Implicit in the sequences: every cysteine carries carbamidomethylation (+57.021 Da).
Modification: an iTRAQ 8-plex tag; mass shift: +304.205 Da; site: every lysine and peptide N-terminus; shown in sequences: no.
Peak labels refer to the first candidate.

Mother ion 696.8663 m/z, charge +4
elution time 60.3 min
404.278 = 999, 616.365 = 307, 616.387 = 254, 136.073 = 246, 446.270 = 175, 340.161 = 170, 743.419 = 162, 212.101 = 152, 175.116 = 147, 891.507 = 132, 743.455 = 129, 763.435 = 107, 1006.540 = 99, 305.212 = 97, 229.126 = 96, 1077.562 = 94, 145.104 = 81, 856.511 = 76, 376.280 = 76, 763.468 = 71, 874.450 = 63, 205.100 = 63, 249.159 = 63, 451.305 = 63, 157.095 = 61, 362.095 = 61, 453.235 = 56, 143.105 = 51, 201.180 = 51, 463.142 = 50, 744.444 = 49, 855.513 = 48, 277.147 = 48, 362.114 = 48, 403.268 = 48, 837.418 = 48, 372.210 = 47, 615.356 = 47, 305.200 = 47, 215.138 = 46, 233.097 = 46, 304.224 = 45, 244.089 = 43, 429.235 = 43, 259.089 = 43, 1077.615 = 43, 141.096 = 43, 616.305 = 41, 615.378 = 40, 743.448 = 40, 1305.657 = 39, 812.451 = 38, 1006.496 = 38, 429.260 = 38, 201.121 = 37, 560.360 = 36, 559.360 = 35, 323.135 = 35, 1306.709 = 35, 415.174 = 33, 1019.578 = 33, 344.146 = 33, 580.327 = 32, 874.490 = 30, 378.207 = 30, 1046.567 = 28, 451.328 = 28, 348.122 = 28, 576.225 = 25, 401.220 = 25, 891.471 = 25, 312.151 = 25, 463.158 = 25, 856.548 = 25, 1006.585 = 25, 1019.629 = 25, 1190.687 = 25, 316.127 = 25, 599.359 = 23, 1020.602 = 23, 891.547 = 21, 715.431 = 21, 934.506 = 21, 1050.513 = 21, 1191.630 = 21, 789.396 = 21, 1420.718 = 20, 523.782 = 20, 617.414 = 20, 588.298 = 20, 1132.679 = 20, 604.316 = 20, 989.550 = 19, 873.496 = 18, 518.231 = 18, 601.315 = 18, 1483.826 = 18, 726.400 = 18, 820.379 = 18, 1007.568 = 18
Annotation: 175.116: y1 +R, 446.270: y4 +GTL, 559.360: y5 +I, 616.387: y6 +G, 763.435: y7 +F, 891.507: y8 +Q, 1006.540: y9 +D, 1077.562: y10 +A, 1305.657: y12 +DL, 1420.718: y13 +D, 404.278: b1 +V, 615.378: b3 +PN, 743.448: b4 +Q, 856.511: b5 +L, 1019.578: b6 +Y, 1132.679: b7 +L, 599.359: y6-NH3, 873.496: y8-H2O, 874.490: y8-NH3, 874.450: y16-H2O²⁺, 726.400: b4-NH3, 376.280: a1, 205.100: internal TM-CO, 212.101: internal PN, 215.138: internal LT, 233.097: internal TM, 340.161: internal PNQ, 344.146: internal DDL, 348.122: internal TMD, 616.305: internal PNQLY, 136.073: imm(Y), 305.212: cleaved tag
Match: VPNQLYLTMDDLADQFGIGTLR
ID confidence: secure, 99%
Modified residues: only the fixed ones
Formula: C117[13C]7H198N31[15N]O38S
Calculated mass: 2783.4471 Da
Error: -3.9 ppm
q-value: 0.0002
Precursor neutral mass: 2783.436 Da

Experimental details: Sampled organism(s): Arachis hypogaea. Recorded for this sample: run type: fraction series; material: shell; extract: high-pH reversed-phase peptide fraction; itraq channels: mixed treatment conditions. Peptides were produced with trypsin as the protease. Instrument: TripleTOF 5600.